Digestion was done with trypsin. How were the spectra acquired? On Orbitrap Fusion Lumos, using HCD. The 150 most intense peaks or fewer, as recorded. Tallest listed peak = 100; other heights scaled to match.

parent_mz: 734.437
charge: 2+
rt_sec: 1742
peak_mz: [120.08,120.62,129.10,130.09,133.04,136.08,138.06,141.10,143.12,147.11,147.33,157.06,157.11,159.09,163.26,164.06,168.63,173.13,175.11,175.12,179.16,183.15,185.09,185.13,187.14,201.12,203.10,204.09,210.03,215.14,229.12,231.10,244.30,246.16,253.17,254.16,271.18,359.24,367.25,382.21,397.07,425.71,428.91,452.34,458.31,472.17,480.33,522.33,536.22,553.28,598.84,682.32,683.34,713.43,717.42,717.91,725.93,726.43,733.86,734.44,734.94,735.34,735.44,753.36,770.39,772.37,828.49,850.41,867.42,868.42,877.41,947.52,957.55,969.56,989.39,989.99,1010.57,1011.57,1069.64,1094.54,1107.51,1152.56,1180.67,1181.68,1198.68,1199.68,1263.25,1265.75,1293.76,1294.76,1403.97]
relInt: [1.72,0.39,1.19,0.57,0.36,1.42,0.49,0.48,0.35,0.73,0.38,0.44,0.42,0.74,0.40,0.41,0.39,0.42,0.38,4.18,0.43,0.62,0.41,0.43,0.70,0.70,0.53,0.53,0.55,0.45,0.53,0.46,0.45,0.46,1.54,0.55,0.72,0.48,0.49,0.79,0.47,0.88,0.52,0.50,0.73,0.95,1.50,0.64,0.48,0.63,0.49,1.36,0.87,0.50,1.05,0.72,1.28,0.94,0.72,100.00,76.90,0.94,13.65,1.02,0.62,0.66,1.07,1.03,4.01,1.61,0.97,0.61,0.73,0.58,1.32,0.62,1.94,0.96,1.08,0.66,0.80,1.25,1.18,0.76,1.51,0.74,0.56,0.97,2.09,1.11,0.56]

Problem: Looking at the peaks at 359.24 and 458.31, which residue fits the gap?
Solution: Spacing 99.07 -> valine (V), residue mass 99.07.

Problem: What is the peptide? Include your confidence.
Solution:
* LRELQLQEVALR (99%)

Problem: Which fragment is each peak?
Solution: 175.12 -> y1; 359.24 -> y3; 458.31 -> y4; 828.49 -> y7; 1069.64 -> y9; 1198.68 -> y10; 1010.57 -> b8; 1180.67 -> b10; 1293.76 -> b11; 157.11 -> y1-H2O; 271.18 -> y2-NH3; 253.17 -> b2-NH3; 382.21 -> b3-NH3; 725.93 -> prec-NH3 2+; 734.44 -> prec 2+; 726.43 -> prec-NH3 2+ 13C; 734.94 -> prec 2+ 13C; 735.44 -> prec 2+ 13C2; 1011.57 -> b8 13C; 1181.68 -> b10 13C; 1199.68 -> y10 13C; 1294.76 -> b11 13C

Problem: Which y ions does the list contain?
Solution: y1, y3, y4, y7, y9 and y10.

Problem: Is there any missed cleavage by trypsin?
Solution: Yes; the enzyme missed 1, after R2.